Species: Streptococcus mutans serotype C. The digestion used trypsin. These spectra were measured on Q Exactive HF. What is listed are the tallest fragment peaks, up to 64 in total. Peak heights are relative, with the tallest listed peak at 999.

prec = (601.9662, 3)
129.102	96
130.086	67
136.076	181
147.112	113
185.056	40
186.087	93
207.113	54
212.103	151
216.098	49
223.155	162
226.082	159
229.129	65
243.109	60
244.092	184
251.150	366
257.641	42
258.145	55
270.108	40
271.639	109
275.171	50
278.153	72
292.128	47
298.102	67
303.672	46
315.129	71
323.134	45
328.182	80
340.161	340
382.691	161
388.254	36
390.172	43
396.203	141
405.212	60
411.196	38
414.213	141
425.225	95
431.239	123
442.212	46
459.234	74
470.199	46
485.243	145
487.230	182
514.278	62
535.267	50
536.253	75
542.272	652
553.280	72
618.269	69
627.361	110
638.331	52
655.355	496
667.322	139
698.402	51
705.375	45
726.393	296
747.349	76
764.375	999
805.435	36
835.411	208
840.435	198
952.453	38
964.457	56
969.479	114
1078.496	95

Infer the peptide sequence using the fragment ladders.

Precursor m/z = 601.9662, charge = 3+, neutral mass = 1802.877 Da.

y series, read from the C-terminus, beginning at water plus a proton (19.018):
y1 147.112: +128.094 = K
y2 278.153: +131.041 = M
y3 425.225: +147.072 = F
y4 553.280: +128.055 = Q
y5 667.322: +114.042 = N
y6 764.375: +97.053 = P
y7 835.411: +71.036 = A
y8 964.457: +129.046 = E
y9 1078.496: +114.039 = N
Step from the last y ion to MH+: 725.39 = a stretch of undetermined residues

Reading the b ions from the N-terminus, with a proton (1.007) as the start:
b2 251.150: +250.143 = a gap, perhaps H + L/I
b3 414.213: +163.063 = Y
b4 542.272: +128.059 = Q
b5 655.355: +113.083 = L/I
b6 726.393: +71.038 = A
b7 840.435: +114.042 = N
b8 969.479: +129.044 = E

Sequence with mass gaps: <250.143>YQLANEAPNQFMK. L is written for L/I.

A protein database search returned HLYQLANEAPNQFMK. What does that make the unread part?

HL weighs 250.143, for the gap of 250.143.
The whole peptide comes to 1802.877 Da, against 1802.877 measured.

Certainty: 99%
Peak labels: y1-H2O = 129.10 | y1-NH3 = 130.09 | imm(Y) = 136.08 | y1 = 147.11 | internal AN = 186.09 | internal PN = 212.10 | internal NE-CO = 216.10 | a2 = 223.16 | internal NE-H2O = 226.08 | internal NQ = 243.11 | internal NE = 244.09 | b2 = 251.15 | b4^2 = 271.64 | y2 = 278.15 | internal YQ = 292.13 | internal ANE = 315.13 | b5^2 = 328.18 | internal PNQ = 340.16 | y6^2 = 382.69 | b3-H2O = 396.20 | internal LYQ = 405.21 | internal APNQ = 411.20 | b3 = 414.21 | y3 = 425.23 | b8^2 = 485.24 | internal PNQF = 487.23 | a4 = 514.28 | y4-H2O = 535.27 | y4-NH3 = 536.25 | b4 = 542.27 | y4 = 553.28 | internal PNQFM = 618.27 | a5 = 627.36 | b5-NH3 = 638.33 | b5 = 655.36 | y5 = 667.32 | a6 = 698.40 | b6 = 726.39 | y6-NH3 = 747.35 | y6 = 764.38 | y7 = 835.41 | b7 = 840.44 | b8-NH3 = 952.45 | y8 = 964.46 | b8 = 969.48 | y9 = 1078.50